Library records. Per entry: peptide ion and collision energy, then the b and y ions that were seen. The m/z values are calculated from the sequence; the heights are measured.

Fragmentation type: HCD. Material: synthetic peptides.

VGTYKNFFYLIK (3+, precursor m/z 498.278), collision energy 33
147.113	100	y1
157.097	30	b2
187.144	2	y3^2
258.145	8	b3
260.197	74	y2
373.281	36	y3
536.344	70	y4
536.813	33	y8^2
618.345	17	y9^2
663.346	11	b6
668.869	13	y10^2
683.413	38	y5
697.379	70	y11^2
810.414	16	b7
830.481	28	y6
944.524	82	y7
957.483	8	b8
1072.619	28	y8
1120.546	3	b9
1235.682	3	y9

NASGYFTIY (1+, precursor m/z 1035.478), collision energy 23
182.081	1	y1
186.087	2	b2
273.119	1	b3
295.165	5	y2
330.141	4	b4
396.213	3	y3
493.204	31	b5
543.281	18	y4
640.273	43	b6
741.320	62	b7
763.366	2	y6
850.398	7	y7
854.404	100	b8
921.435	2	y8

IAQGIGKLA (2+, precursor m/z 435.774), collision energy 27
185.128	68	b2
203.139	26	y2
251.173	4	y5^2
279.684	1	y6^2
313.187	23	b3
331.234	11	y3
334.708	100	b7^2
343.713	43	y7^2
370.208	15	b4
379.232	13	y8^2
388.255	54	y4
391.250	2	b8^2
483.293	6	b5
501.340	11	y5
558.361	73	y6
686.420	21	y7
757.457	41	y8

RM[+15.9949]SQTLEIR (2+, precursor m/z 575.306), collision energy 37
175.119	43	y1
288.203	100	y2
304.144	1	b2
310.645	1	b5^2
417.246	2	y3
519.234	1	b4
530.330	4	y4
620.282	5	b5
631.377	5	y5
733.366	4	b6
759.436	7	y6
846.468	13	y7
862.409	12	b7
975.493	2	b8
993.503	1	y8

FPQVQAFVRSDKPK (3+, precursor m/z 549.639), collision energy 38
147.113	100	y1
244.166	83	y2
245.128	14	b2
372.261	19	y3
373.187	10	b3
524.301	17	y9^2
574.320	13	y5
588.330	38	y10^2
637.864	70	y11^2
701.894	39	y12^2
750.420	18	y13^2
750.902	6	b13^2
829.489	7	y7
976.557	11	y8
1047.595	20	y9
1160.621	15	b10
1175.653	14	y10
1274.722	6	y11

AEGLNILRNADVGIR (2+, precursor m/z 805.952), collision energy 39
175.119	52	y1
201.087	22	b2
258.108	42	b3
288.203	3	y2
345.224	8	y3
371.193	8	b4
434.256	1	b8^2
444.293	100	y4
450.754	1	y8^2
485.235	7	b5
491.277	1	b9^2
507.296	1	y9^2
559.320	4	y5
563.838	1	y10^2
584.309	1	b11^2
598.320	4	b6
620.860	1	y11^2
630.357	4	y6
677.402	1	y12^2
705.912	8	y13^2
711.404	1	b7
744.400	8	y7
770.434	1	y14^2
867.505	3	b8
900.501	1	y8
981.548	4	b9
1013.585	1	y9
1052.585	1	b10
1167.612	28	b11
1266.680	1	b12
1323.702	5	b13
1436.786	1	b14

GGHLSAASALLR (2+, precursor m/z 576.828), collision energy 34
175.119	30	y1
252.109	100	b3
288.203	3	y2
365.193	24	b4
452.225	8	b5
472.324	2	y4
519.806	14	y10^2
523.262	4	b6
548.317	3	y11^2
559.356	8	y5
594.299	6	b7
630.393	20	y6
701.430	22	y7
752.369	3	b9
788.462	99	y8
901.547	46	y9

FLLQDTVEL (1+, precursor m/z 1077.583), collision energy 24
261.160	9	b2
374.244	7	b3
461.261	3	y4
502.302	21	b4
617.329	25	b5
704.346	29	y6
718.377	36	b6
817.430	100	y7
817.445	100	b7
946.488	61	b8

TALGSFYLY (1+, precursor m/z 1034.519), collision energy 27
173.092	17	b2
182.081	3	y1
286.176	19	b3
295.165	42	y2
343.198	28	b4
430.230	34	b5
458.229	35	y3
577.298	76	b6
605.297	12	y4
692.329	3	y5
740.361	100	b7
749.350	3	y6
853.445	38	b8
862.435	19	y7
933.472	1	y8

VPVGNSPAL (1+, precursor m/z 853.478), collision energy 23
197.128	3	b2
296.197	2	b3
300.192	25	y3
353.218	2	b4
387.224	10	y4
467.261	20	b5
501.267	4	y5
554.293	100	b6
558.288	22	y6
651.346	4	b7
657.357	8	y7
722.383	33	b8
754.409	29	y8